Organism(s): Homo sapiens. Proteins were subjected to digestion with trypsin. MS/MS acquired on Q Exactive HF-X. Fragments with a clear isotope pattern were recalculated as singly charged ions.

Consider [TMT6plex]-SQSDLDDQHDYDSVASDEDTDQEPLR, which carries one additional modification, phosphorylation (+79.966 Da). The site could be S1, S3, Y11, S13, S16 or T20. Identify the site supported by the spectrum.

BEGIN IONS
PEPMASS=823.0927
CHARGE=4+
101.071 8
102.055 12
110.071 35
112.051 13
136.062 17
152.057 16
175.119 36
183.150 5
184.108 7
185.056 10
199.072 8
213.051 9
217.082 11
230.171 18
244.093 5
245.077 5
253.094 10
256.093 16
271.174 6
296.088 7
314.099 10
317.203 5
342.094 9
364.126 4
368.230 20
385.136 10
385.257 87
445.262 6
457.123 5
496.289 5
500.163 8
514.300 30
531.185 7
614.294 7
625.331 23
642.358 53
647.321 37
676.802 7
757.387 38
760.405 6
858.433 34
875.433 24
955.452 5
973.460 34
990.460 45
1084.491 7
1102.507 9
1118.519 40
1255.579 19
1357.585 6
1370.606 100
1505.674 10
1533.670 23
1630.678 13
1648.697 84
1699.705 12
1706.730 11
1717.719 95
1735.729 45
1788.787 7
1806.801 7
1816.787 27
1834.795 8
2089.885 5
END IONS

The site is S16: [TMT6plex]-SQSDLDDQHDYDSVAS[Phospho]DEDTDQEPLR. Ion evidence (b13 at 1735.729 and b14 at 1834.795) fits S16, not S13. S16 fits y7 at 858.433, y8 at 973.460 and y9 at 1102.507; the alternative, T20, fails to. There is a fit between b11 at 1533.670, b12 at 1648.697 and b13 at 1735.729 and S16, and none between b11 at 1533.670, b12 at 1648.697 and b13 at 1735.729 and Y11.

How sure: 0.98
Assigned peaks: 175.12 is y1; 385.26 is y3; 514.30 is y4; 642.36 is y5; 757.39 is y6; 858.43 is y7; 973.46 is y8; 1102.51 is y9; 317.20 is b1; 445.26 is b2; 647.32 is b4; 760.41 is b5; 875.43 is b6; 990.46 is b7; 1118.52 is b8; 1255.58 is b9; 1370.61 is b10; 1533.67 is b11; 1648.70 is b12; 1735.73 is b13; 1834.80 is b14; 271.17 is y2-17; 368.23 is y3-17; 496.29 is y4-18; 625.33 is y5-17; 955.45 is y8-18; 1084.49 is y9-18; 1357.59 is y12-98; 676.80 is b10-18(2+); 1630.68 is b12-18; 1717.72 is b13-18; 1816.79 is b14-18; 2089.89 is b17-98; 1505.67 is a11; 1806.80 is a14; 199.07 is internal DT-18; 217.08 is internal DT; 244.09 is internal DQ; 245.08 is internal DE; 253.09 is internal HD; 531.19 is internal HDYD; 101.07 is Q immonium; 102.06 is E immonium; 110.07 is H immonium; 230.17 is whole tag